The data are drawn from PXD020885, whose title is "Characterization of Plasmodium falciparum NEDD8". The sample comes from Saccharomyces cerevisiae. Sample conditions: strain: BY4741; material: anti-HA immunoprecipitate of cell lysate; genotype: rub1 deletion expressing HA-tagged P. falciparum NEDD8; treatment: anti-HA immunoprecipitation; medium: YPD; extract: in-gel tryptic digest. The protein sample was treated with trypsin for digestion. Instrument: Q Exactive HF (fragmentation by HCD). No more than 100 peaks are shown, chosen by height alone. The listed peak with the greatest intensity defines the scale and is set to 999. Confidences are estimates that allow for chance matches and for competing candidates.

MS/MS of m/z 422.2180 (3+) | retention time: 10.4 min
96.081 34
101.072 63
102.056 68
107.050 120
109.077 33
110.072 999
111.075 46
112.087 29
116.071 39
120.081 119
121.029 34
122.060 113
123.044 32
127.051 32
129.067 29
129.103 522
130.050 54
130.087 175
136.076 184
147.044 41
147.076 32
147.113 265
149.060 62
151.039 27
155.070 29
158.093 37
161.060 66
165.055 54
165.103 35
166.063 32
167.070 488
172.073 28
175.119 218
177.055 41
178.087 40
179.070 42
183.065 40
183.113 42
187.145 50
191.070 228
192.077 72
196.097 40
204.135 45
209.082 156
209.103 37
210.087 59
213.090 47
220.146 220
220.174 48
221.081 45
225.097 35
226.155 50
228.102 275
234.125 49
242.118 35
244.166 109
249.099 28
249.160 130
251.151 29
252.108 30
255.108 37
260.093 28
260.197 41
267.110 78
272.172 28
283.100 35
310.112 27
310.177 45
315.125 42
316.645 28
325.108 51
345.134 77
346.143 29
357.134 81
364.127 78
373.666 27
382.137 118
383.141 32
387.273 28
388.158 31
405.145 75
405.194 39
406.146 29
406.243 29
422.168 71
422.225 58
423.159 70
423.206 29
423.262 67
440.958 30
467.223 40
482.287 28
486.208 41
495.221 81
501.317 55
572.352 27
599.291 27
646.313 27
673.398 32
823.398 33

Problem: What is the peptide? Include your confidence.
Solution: HEDIHNFKPK
P(correct): 99%
Close rivals: -

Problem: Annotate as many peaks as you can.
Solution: 102.056 = imm(E), 110.072 = imm(H), 111.075 = imm(H)+i, 120.081 = imm(F), 129.103 = y1-18, 130.087 = y1-17, 147.113 = y1, 226.155 = y2-18, 244.166 = y2, 249.099 = b2-18, 267.110 = b2, 316.645 = b5(2+), 364.127 = b3-18, 373.666 = b6(2+), 382.137 = b3, 383.141 = b3+i, 467.223 = a4, 495.221 = b4, 501.317 = y4-18